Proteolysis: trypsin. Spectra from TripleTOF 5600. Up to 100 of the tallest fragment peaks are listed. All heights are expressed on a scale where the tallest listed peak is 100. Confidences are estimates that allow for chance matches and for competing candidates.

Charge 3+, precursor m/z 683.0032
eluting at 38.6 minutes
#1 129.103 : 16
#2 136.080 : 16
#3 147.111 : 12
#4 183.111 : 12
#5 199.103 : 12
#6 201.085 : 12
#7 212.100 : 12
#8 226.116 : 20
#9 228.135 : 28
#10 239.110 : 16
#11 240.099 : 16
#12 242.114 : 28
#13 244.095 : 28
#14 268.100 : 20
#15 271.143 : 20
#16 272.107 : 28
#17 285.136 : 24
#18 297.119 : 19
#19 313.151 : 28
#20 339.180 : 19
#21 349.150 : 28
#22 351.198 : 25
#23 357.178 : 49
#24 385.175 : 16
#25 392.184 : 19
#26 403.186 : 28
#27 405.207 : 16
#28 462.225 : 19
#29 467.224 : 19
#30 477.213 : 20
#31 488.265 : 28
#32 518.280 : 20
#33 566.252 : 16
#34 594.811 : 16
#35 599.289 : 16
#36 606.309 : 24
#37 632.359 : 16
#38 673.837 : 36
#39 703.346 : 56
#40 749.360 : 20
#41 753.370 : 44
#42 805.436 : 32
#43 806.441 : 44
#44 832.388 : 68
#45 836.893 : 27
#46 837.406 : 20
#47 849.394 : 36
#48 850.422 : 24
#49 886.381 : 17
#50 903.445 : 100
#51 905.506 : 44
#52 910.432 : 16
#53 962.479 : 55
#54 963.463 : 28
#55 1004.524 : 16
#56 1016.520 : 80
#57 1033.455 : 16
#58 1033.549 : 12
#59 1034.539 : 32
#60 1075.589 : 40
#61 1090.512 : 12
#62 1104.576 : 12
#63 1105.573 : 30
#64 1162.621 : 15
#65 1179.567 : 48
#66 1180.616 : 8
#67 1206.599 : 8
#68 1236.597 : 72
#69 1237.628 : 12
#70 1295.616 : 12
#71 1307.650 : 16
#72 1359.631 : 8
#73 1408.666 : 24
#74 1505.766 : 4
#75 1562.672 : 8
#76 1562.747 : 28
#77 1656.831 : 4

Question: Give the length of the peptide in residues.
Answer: The peptide is 20 residues long.

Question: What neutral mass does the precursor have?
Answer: The value is 2045.988 Da, the product of (m/z − 1.00728) and 3.

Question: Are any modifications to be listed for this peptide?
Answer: Nope.

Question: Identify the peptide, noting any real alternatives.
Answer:
1) AGVEQGPTAGYLAESQHFGK, very high

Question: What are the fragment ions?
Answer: {"y1-H2O+": 129.103, "y1+": 147.111, "int. AE": 201.085, "b3+": 228.135, "int. HF": 285.136, "y3+": 351.198, "b4+": 357.178, "b5-H2O+": 467.224, "y4+": 488.265, "y5-NH3+": 599.289, "y6+": 703.346, "y14++": 753.370, "y7+": 832.388, "y16-H2O++": 836.893, "y16-NH3++": 837.406, "b10-H2O+": 850.422, "y8+": 903.445, "y17++": 910.432, "y9+": 1016.520, "y10+": 1179.567, "y11+": 1236.597, "y12+": 1307.650, "y13+": 1408.666, "y14+": 1505.766, "y15+": 1562.747}

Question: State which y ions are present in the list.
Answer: y1, y3, y4, y6, y7, y8, y9, y10, y11, y12, y13, y14, y15 and y17.

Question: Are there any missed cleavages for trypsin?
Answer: Missed cleavages: none.

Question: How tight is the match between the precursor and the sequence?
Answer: The error is +3.5 ppm relative to the theoretical m/z of 683.0008.